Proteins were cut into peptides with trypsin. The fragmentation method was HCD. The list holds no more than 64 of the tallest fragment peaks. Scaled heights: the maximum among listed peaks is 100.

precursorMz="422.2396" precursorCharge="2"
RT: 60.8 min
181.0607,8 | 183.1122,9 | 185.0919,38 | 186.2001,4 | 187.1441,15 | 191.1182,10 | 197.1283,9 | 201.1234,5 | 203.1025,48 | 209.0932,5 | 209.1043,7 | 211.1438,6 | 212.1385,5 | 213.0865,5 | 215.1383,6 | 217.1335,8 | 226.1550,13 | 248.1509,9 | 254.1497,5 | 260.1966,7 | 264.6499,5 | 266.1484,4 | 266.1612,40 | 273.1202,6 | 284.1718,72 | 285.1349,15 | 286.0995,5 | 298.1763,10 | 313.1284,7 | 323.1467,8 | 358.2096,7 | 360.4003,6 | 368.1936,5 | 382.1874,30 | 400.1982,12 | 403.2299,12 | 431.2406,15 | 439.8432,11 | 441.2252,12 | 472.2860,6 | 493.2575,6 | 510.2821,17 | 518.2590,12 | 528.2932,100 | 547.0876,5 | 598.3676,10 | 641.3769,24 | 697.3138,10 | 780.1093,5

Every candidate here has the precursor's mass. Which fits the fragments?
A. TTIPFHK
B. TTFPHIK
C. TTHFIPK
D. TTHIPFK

A
Matches among the b and y ions: 6 for A, 3 for B, 2 for C and 2 for D.

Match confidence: 0.99
Peak labels: [(528.2932, "y4"), (284.1718, "y2"), (203.1025, "b2"), (266.1612, "y2-18"), (185.0919, "b2-18"), (382.1874, "PFH internal"), (641.3769, "y5"), (510.2821, "y4-18"), (431.2406, "y3"), (285.1349, "FH internal"), (187.1441, "TI-28 internal"), (298.1763, "b3-18"), (197.1283, "TI-18 internal"), (358.2096, "IPF internal"), (215.1383, "TI internal"), (211.1438, "IP internal"), (264.6499, "y4^2")]